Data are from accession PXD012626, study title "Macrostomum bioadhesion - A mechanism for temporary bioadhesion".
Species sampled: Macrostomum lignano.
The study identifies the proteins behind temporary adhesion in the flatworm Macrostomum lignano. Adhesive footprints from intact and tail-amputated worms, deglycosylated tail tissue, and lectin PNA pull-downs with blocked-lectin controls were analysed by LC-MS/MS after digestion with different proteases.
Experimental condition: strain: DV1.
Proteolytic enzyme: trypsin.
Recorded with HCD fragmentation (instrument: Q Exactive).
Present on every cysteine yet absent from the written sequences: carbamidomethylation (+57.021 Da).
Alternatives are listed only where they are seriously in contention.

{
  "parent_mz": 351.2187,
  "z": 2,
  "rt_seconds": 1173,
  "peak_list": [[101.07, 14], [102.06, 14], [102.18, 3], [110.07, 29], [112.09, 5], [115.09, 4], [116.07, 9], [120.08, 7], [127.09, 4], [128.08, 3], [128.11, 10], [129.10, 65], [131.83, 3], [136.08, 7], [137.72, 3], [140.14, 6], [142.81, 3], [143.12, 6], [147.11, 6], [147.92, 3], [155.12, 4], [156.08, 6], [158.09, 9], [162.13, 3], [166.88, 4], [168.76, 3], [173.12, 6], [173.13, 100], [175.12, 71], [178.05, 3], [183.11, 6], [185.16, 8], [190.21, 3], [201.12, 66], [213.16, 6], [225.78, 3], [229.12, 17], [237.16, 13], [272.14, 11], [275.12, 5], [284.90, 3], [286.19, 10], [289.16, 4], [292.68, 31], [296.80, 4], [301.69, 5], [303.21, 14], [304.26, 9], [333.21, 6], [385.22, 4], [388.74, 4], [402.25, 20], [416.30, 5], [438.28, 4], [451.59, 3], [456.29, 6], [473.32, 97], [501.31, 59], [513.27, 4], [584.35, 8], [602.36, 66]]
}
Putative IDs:
1. TVVLGGR (likely, 80%)
Ions assigned: {"173.13": "a2", "175.12": "y1", "201.12": "b2", "501.31": "y5", "402.25": "y4", "272.14": "y3-NH3", "158.09": "y1-NH3", "183.11": "b2-H2O", "112.09": "immonium R-NH3", "385.22": "y4-NH3", "289.16": "y3"}